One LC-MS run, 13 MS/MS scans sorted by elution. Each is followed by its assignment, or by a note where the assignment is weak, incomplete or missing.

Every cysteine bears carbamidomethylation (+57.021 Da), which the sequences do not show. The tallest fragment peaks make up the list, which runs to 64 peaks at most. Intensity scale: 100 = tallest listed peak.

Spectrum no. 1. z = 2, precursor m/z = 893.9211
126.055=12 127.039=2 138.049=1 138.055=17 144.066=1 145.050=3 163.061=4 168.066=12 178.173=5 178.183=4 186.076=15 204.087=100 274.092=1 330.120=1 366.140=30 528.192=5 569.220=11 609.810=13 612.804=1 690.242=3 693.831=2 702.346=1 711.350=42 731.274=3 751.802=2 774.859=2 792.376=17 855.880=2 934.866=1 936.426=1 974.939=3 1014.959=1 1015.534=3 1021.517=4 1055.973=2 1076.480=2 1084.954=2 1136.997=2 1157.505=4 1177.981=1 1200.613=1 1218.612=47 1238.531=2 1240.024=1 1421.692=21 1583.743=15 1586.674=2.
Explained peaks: none
Peptide: no confident match

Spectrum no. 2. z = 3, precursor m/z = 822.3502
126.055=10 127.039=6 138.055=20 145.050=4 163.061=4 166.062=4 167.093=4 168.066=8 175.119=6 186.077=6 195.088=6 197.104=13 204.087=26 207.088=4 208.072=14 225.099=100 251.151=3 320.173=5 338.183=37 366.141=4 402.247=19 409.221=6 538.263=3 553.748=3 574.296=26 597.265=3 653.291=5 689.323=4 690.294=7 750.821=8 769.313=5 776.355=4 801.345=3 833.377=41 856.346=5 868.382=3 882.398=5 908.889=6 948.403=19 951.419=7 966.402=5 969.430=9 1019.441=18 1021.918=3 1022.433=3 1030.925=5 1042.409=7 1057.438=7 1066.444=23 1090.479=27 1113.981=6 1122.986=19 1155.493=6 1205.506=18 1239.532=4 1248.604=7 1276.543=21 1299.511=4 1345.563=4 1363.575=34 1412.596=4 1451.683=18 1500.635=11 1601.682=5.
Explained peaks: none
Peptide: none found

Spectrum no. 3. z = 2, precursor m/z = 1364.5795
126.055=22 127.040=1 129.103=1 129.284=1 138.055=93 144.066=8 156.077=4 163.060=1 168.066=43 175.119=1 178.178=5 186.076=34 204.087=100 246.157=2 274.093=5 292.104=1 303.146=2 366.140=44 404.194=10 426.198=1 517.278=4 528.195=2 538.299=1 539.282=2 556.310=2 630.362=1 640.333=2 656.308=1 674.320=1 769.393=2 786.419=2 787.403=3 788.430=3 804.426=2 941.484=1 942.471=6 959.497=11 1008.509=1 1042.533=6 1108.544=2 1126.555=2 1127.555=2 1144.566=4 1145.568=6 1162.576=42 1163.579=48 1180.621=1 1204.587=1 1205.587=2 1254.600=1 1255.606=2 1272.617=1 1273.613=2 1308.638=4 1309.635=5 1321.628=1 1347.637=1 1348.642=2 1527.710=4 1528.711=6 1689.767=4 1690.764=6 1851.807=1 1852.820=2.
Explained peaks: none
Peptide: no confident match

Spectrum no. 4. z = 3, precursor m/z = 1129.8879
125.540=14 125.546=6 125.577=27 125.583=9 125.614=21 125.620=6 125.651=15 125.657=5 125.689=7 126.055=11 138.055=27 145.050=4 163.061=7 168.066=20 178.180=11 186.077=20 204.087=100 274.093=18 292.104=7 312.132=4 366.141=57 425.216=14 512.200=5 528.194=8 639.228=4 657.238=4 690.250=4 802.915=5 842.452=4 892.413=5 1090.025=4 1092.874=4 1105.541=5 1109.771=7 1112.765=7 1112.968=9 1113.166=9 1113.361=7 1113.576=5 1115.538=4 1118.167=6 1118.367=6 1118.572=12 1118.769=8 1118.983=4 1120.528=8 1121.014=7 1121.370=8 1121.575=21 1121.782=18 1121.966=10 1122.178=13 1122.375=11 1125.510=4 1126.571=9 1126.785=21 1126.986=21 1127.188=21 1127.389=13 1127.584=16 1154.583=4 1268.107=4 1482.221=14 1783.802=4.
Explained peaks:
ion	m/z
y15	1783.802
y15++	892.413
y19++	1090.025
y26++	1482.221
b3 +SSH	312.132
b4 +L	425.216
b15++	802.915
b16-H2O++	842.452
Peptide: SSHLPTEVTEKPQAVPVSFEFSEAKDENER [60%]

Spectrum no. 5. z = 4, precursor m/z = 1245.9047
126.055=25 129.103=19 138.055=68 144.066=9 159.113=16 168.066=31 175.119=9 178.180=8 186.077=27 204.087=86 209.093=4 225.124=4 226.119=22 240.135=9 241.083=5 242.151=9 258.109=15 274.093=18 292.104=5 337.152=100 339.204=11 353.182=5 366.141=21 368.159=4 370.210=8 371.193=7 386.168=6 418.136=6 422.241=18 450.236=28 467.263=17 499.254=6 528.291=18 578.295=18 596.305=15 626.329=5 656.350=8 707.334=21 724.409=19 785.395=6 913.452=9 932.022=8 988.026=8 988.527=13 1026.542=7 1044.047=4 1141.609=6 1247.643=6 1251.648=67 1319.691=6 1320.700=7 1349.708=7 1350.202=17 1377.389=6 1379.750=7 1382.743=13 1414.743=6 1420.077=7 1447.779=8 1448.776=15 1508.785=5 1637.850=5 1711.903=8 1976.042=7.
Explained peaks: none
Peptide: unassigned

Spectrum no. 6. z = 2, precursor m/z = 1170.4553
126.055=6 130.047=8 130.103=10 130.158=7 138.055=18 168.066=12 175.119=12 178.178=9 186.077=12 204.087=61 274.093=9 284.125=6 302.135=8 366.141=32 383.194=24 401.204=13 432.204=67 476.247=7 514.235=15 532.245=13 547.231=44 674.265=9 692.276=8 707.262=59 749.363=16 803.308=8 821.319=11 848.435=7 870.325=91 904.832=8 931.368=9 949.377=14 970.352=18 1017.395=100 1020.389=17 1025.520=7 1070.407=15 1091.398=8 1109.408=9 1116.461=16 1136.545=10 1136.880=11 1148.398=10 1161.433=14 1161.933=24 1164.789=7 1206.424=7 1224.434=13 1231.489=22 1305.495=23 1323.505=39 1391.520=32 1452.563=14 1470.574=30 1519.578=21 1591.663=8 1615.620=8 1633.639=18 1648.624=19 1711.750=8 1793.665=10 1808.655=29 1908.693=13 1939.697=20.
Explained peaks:
ion	m/z
y1 +R	175.119
y3 +PC	432.204
y4 +D	547.231
y5 +C	707.262
y6 +Y	870.325
y7 +F	1017.395
y8 +V	1116.461
y9 +D	1231.489
y10 +C	1391.520
y11 +Q	1519.578
y12 +E	1648.624
y13 +C	1808.655
y13++	904.832
y14 +M	1939.697
y14++	970.352
y16++ +TV	1070.407
b3 +EAT	302.135
b4 +V	401.204
b5 +M	532.245
b6 +C	692.276
b7 +E	821.319
b8 +Q	949.377
b9 +C	1109.408
b10 +D	1224.434
b11 +V	1323.505
b12 +F	1470.574
b13 +Y	1633.639
b14 +C	1793.665
b15 +D	1908.693
b3-H2O	284.125
b4-H2O	383.194
b5-H2O	514.235
b6-H2O	674.265
b7-H2O	803.308
b8-H2O	931.368
b9-H2O	1091.398
b10-H2O	1206.424
b11-H2O	1305.495
b12-H2O	1452.563
b13-H2O	1615.620
p-NH3++	1161.933
Peptide: EATVMCEQCDVFYCDPCR [99%]
Chemical formula: C94H142N26O34S5; Calculated mass: 2338.8785 Da; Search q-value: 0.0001

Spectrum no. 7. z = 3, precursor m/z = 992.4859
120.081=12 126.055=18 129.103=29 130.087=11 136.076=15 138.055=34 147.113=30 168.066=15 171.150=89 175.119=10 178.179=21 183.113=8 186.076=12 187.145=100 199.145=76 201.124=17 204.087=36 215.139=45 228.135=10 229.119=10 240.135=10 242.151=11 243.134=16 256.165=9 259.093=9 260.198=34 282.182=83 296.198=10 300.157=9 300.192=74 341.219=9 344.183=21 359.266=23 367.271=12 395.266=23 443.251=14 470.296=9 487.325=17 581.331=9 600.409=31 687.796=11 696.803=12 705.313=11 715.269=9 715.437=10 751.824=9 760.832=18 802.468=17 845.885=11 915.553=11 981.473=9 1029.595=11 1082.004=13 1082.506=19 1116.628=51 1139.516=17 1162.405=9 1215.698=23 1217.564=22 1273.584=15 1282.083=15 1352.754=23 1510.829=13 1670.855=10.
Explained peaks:
ion	m/z
y1 +K	147.113
y2 +I	260.198
y3 +V	359.266
y4 +Q	487.325
y5 +L	600.409
y6 +D	715.437
y7 +S	802.468
y8 +L	915.553
y9 +N	1029.595
y10 +S	1116.628
y11 +V	1215.698
y12 +H	1352.754
y14 +GT	1510.829
y15 +C	1670.855
y17++ +MC	981.473
y19++ +SN	1082.004
y20++ +D	1139.516
y22++ +GV	1217.564
y23++ +E	1282.083
b2 +VV	199.145
b3 +T	300.192
y1-H2O	129.103
y1-NH3	130.087
y4-NH3	470.296
b3-H2O	282.182
b4-H2O	395.266
b6-H2O	581.331
a2	171.150
int VT-H2O	183.113
int TI-CO	187.145
int VT	201.124
int TI	215.139
int NL	228.135
int DL	229.119
int LQ	242.151
int IE	243.134
int IEG	300.157
int LQV	341.219
int TIE	344.183
int VTIE	443.251
y19++ M+1	1082.506
Peptide: VVTIEGVDSNMCCGTHVSNLSDLQVIK [99%]
Chemical formula: C123H207N35O44S3; Calculated mass: 2974.4198 Da; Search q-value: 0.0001

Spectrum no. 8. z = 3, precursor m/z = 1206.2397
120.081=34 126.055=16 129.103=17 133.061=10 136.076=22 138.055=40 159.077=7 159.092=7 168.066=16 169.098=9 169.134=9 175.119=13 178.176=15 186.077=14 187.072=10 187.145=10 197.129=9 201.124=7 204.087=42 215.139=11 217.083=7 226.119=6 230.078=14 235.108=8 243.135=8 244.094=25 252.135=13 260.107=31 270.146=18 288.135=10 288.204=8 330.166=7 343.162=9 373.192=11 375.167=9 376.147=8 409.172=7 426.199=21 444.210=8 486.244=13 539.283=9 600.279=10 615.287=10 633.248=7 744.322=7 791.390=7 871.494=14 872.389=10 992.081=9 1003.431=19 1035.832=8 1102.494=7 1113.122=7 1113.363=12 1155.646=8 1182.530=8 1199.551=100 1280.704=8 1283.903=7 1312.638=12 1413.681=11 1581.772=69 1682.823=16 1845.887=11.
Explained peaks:
ion	m/z
y1 +R	175.119
y4 +HSS	486.244
y5 +E	615.287
y7 +QE	872.389
y8 +M	1003.431
y9 +V	1102.494
y10 +P	1199.551
y10++	600.279
y11 +L	1312.638
y12 +T	1413.681
y14 +PA	1581.772
y14++	791.390
y15 +T	1682.823
y16 +Y	1845.887
b2 +AS	159.077
y10-NH3	1182.530
b3-H2O	288.135
b4-H2O	375.167
int PA	169.098
int PV-CO	169.134
int TL-CO	187.145
int PV	197.129
int SI	201.124
int TL	215.139
int ES	217.083
int SF	235.108
int LE	243.135
int TPA-H2O	252.135
int MQ	260.107
int TPA	270.146
int LES	330.166
imm(F)	120.081
imm(Y)	136.076
Peptide: ASFSYGALESNDSISELYTPATLPVMQEEHSSR [90%]
Chemical formula: C156H238N40O57S; Calculated mass: 3615.6675 Da; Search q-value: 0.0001
Likely also present: DNLTLWTSDTQGDEAEAGEGGEN (2+, m/z 1205.01): y1 133.061, b2 230.078, b3 343.162, y4 376.147, b4 444.210, y7 633.248

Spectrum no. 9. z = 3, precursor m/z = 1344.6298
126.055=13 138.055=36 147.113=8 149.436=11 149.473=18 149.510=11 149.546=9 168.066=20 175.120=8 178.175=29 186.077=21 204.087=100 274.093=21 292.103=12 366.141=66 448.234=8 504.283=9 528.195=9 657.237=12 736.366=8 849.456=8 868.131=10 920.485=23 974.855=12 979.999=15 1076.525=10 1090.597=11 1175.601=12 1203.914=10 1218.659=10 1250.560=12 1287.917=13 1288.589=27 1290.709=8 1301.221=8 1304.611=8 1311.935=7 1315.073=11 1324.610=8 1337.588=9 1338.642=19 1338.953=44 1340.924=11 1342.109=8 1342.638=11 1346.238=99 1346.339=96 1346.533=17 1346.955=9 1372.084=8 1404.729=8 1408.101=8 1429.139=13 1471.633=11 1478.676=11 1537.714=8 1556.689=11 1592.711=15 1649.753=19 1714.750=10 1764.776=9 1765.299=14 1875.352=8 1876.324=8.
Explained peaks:
ion	m/z
y1 +K	147.113
y9	920.485
y12 +ASP	1175.601
b28++	1429.139
b31++ +ASP	1556.689
p-H2O+++	1338.642
p-NH3+++	1338.953
Peptide: QSPHMNGPSSEPEAAFLSGMAKDLDDGSASPDSLQATASK [60%]

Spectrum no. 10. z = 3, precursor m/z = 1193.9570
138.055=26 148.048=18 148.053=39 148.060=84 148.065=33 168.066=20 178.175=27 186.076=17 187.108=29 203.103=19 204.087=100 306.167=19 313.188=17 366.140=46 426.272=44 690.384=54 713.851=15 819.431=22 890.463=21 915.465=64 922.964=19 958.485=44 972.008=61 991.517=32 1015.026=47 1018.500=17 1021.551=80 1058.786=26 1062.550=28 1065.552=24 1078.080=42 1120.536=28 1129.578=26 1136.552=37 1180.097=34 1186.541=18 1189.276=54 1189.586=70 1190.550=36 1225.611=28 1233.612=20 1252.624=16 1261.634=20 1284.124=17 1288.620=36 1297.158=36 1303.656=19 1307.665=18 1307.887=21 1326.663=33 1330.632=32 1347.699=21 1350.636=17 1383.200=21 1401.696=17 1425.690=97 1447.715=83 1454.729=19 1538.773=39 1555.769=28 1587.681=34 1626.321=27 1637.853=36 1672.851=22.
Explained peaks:
ion	m/z
y3 +SVT	306.167
y13	1425.690
y14 +I	1538.773
y15 +V	1637.853
y15++	819.431
b3 +LQA	313.188
b4 +L	426.272
b15-NH3	1454.729
b32-NH3++	1672.851
Peptide: LQALPAGQVFNSSTGMQVLVIPSQDDHVLEVSVT [60%]

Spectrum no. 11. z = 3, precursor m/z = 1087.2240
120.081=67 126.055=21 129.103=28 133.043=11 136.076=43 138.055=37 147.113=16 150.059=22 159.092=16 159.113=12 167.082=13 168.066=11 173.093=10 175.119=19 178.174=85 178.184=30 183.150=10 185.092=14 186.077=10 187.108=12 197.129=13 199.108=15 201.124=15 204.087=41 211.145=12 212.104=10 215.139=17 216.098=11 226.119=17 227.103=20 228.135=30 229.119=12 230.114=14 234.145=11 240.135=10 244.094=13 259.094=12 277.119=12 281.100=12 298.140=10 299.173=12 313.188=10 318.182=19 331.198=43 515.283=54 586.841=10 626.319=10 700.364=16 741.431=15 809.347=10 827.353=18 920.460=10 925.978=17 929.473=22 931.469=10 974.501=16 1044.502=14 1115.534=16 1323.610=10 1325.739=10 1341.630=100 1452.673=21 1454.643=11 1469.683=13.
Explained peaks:
ion	m/z
y1 +K	147.113
y2 +S	234.145
y3 +P	331.198
y5 +PS	515.283
y7 +GQ	700.364
y9 +TQ	929.473
y10 +D	1044.502
y11 +A	1115.534
y13 +PE	1341.630
y14 +Q	1469.683
b3 +LFG	318.182
y1-H2O	129.103
y3-H2O	313.188
y6-NH3	626.319
y13-H2O	1323.610
y14-NH3	1452.673
b8-H2O	741.431
int GAS	216.098
int GLG	228.135
int PEA	298.140
int GLGA	299.173
imm(F)	120.081
Peptide: LFGLGASLLTQASTLMSVQPEADTQGQPSPSK [90%]
Chemical formula: C141H231N37O49S; Calculated mass: 3258.6442 Da; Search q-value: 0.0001

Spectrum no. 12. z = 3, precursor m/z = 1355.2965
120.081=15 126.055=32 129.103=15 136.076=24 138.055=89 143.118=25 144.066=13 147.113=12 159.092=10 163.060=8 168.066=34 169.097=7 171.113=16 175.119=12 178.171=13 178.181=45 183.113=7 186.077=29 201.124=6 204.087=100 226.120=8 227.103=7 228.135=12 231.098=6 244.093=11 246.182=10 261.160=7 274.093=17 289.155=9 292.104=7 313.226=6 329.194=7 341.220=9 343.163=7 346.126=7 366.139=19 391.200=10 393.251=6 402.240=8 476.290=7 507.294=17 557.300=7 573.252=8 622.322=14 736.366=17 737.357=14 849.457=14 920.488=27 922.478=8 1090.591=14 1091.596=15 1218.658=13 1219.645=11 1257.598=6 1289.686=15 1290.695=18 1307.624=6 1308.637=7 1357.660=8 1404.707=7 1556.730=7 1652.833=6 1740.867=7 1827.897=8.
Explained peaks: none
Peptide: not identified

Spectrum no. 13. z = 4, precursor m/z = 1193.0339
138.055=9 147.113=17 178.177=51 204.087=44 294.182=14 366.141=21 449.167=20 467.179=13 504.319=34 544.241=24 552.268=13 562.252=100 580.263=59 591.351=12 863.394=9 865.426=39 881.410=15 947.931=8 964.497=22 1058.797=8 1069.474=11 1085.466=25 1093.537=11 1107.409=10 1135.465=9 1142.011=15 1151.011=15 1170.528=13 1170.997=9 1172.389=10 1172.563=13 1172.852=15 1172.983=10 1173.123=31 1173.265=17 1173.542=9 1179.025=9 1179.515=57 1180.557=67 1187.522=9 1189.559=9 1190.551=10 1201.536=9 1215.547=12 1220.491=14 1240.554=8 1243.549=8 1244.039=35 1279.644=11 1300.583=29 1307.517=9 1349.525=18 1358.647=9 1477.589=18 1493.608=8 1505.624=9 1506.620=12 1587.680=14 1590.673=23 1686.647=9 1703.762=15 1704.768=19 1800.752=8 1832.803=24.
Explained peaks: none
Peptide: no confident match

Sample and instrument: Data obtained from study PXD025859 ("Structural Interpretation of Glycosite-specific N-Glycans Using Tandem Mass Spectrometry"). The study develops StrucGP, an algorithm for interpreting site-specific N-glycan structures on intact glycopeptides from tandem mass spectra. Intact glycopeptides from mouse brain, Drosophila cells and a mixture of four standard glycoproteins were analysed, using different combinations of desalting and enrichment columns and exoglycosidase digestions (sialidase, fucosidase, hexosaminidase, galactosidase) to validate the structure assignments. Proteolysis was carried out with trypsin. Mass spectrometer Orbitrap Fusion Lumos, fragmentation HCD.